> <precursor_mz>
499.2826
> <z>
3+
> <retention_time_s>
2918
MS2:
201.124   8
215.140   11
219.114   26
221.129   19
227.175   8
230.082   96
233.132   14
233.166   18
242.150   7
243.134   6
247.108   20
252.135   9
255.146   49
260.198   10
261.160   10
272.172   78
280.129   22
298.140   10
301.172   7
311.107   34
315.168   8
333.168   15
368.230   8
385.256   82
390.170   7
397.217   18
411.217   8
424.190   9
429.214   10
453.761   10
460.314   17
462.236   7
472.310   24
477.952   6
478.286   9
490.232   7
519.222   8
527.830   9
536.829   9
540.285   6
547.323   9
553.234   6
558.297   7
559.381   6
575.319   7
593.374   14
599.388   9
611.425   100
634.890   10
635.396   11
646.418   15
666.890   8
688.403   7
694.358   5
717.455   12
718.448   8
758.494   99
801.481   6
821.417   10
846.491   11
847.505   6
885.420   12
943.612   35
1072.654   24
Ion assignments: y5 611.425 | y6 758.494 | y3 385.256 | y2 272.172 | y2-NH3 255.146 | y7 943.612 | b2 311.107 | y7++ 472.310 | y8 1072.654 | b2-CH4SO 247.108 | int(FL-CO) 233.166 | y9++ 593.374 | b6 885.420 | y10-CH4SO++ M+1 635.396 | int(IE-CO) 215.140 | y10-CH4SO++ 634.890 | int(FL) 261.160 | b6-CH4SO 821.417 | b3 424.190 | precursor-CH4SO+++ M+1 478.286 | y8-H2O++ 527.830 | y8++ 536.829 | int(EK(+57.02)) 315.168 | y3-NH3 368.230 | int(LL) 227.175 | y10++ 666.890 | int(IEK(+57.02)F) 575.319 | int(EK(+57.02)F) 462.236 | int(M(+15.99)IE) 390.170 | b4 553.234 | int(IE) 243.134 | precursor-CH4SO+++ 477.952
Top candidate: YM(+15.99)IEK(+57.02)FLLLPR [strong]
Mods: oxidation on M2 and carbamidomethylation on K5 | Formula: C71H114N16O17S | Calculated mass: 1494.8269 Da | Intensity explained: 64% | Protein match: Arylphorin-like (LOC113516215, A0ABM3N0F0) | Organism: Galleria mellonella | Observed mass: 1494.826 Da | Residues the ladder does not order: P10-R11

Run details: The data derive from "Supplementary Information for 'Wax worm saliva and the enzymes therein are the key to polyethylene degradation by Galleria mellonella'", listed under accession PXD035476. Species of origin: Galleria mellonella. Sample conditions: material: saliva; time: larva; medium: beeswax. Peptides were produced with trypsin as the protease. The mass spectrometer used for acquisition was Q Exactive HF.